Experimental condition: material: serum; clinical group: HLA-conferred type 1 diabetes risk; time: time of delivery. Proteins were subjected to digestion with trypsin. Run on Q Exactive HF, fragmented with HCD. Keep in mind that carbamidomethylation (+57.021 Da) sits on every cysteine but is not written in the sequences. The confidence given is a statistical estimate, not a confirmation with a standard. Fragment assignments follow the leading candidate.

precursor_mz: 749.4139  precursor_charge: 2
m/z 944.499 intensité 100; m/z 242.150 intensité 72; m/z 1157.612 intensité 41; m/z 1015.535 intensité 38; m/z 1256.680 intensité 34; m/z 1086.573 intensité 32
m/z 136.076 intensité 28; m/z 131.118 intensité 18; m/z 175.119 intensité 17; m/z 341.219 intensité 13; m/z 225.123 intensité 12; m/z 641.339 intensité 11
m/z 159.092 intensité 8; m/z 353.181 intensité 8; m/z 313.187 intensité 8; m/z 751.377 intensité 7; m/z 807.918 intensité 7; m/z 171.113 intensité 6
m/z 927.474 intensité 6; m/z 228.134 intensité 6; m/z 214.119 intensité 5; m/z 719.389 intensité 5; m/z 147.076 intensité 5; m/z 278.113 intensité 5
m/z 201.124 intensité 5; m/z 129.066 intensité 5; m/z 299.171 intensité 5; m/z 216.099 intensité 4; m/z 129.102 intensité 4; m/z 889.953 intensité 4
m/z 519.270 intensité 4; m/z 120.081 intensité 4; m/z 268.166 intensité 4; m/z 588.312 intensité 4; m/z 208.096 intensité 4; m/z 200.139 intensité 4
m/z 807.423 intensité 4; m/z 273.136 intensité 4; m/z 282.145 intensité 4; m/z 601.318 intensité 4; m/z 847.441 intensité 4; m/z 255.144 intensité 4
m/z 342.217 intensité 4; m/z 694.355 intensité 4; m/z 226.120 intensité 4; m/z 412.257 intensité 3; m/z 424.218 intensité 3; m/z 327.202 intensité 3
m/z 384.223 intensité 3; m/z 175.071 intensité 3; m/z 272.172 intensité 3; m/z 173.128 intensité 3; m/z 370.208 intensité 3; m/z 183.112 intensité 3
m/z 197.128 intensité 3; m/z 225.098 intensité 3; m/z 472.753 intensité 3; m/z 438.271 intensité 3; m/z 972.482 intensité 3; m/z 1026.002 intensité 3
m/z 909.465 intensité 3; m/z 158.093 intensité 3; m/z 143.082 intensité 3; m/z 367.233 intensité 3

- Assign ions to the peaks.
  143.082 -> int(AA) | 158.093 -> y1-NH3 | 171.113 -> int(VA) | 173.128 -> int(SL-CO) | 175.119 -> y1 | 183.112 -> int(SL-H2O) | 200.139 -> int(QV-CO) | 201.124 -> int(SL) | 214.119 -> int(AAA) | 216.099 -> int(QS) | 225.123 -> b2-NH3 | 226.120 -> int(PQ) | 228.134 -> int(QV) | 242.150 -> b2 | 299.171 -> int(QVA) | 313.187 -> int(VAAA) | 341.219 -> b3 | 342.217 -> y3-NH3 | 370.208 -> int(QVAA) | 412.257 -> b4 | 472.753 -> y8++ | 519.270 -> y4 | 719.389 -> y6 | 847.441 -> y7 | 927.474 -> y8-NH3 | 944.499 -> y8 | 1015.535 -> y9 | 1086.573 -> y10 | 1157.612 -> y11 | 1256.680 -> y12

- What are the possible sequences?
  1. LQVAAAPQSLCALR - 0.99

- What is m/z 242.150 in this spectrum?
  m/z 242.150 = b2; the first 2 residues (LQ), charge 1+.